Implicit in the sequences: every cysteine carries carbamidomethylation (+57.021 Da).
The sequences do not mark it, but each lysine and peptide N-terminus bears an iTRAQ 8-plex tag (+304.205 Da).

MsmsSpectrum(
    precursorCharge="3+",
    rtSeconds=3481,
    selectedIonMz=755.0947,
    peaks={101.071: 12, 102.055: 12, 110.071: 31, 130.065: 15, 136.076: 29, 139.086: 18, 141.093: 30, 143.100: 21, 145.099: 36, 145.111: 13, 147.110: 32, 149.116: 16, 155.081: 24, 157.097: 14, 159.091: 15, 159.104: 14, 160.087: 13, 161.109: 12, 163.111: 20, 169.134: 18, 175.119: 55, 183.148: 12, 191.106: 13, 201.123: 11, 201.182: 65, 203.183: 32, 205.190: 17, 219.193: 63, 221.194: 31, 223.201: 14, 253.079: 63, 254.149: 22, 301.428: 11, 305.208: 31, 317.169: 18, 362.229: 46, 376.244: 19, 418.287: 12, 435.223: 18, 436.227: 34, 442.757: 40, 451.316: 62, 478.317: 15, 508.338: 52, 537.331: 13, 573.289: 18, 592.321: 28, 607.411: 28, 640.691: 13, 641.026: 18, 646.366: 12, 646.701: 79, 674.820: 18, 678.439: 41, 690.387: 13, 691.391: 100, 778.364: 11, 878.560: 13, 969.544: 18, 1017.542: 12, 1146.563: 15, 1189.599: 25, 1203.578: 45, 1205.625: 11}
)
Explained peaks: 451.316 y1; 508.338 y2; 607.411 y3; 678.439 y4; 878.560 y6; 592.321 b3; 691.391 b4; 1017.542 b7; 1189.599 b9; 254.149 int. GPV; 101.071 immonium Q; 102.055 immonium E
Suggested sequence: SEAVPTQDGPVTVAVGK
Estimated probability: 0.99
Monoisotopic mass: 2262.2681 Da
Explained intensity: 24%
Bonds covered: 9 of 16
Source protein: Protein disulfide-isomerase (C7M84_004883, A0A423TJ95)
Residues: 352-368
Taxon: Penaeus vannamei
Observed mass: 2262.262 Da
Residues whose order the peaks leave open: S1-A3, P5-Q7, D8-G9, P10-V11, T12-V13

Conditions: organism=Penaeus vannamei. Sample details: material: hepatopancreas; treatment: white spot syndrome virus infection; time: 12 h post infection. Proteins were proteolysed with trypsin. Spectrometer: Q Exactive HF.